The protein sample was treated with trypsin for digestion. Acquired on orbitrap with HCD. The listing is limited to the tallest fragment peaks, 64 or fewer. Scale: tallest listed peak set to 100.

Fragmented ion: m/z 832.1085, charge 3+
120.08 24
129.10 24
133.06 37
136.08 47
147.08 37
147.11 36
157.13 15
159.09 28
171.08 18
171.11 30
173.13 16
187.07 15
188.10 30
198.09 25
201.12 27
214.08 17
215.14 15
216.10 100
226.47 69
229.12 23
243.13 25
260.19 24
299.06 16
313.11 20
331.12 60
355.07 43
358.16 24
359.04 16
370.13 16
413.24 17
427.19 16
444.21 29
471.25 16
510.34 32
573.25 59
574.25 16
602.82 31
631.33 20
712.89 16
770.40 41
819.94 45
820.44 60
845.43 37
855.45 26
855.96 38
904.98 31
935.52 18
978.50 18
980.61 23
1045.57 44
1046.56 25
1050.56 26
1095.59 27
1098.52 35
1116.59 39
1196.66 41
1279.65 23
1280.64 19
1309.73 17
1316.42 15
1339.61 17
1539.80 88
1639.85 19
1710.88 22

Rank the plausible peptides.
NTDIEIVAVN[+0.9840]DLTDNATLAHLLK
Conf.: very strong

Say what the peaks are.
{"y1-H2O": 129.10, "y1": 147.11, "internal VA": 171.11, "a2": 188.10, "b2-H2O": 198.09, "internal DI-CO": 201.12, "internal LT": 215.14, "b2": 216.10, "internal DI": 229.12, "internal IE": 243.13, "y2": 260.19, "b3-H2O": 313.11, "b3": 331.12, "internal DIE": 358.16, "internal EIVA": 413.24, "b4-NH3": 427.19, "b4": 444.21, "y4": 510.34, "b5": 573.25, "y13++": 712.89, "y14++": 770.40, "y15++": 819.94, "y15++ isotope": 820.44, "y16++": 855.45, "y16++ isotope": 855.96, "y17++": 904.98, "y9": 980.61, "y10": 1095.59, "y11": 1196.66, "b12-H2O": 1280.64, "y12": 1309.73, "y14": 1539.80}

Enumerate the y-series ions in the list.
y1, y2, y4, y9, y10, y11, y12, y13, y14, y15, y16 and y17.

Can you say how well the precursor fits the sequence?
With a calculated m/z of 832.1060, the error comes to +3.0 ppm.

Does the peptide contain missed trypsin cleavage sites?
No site was missed.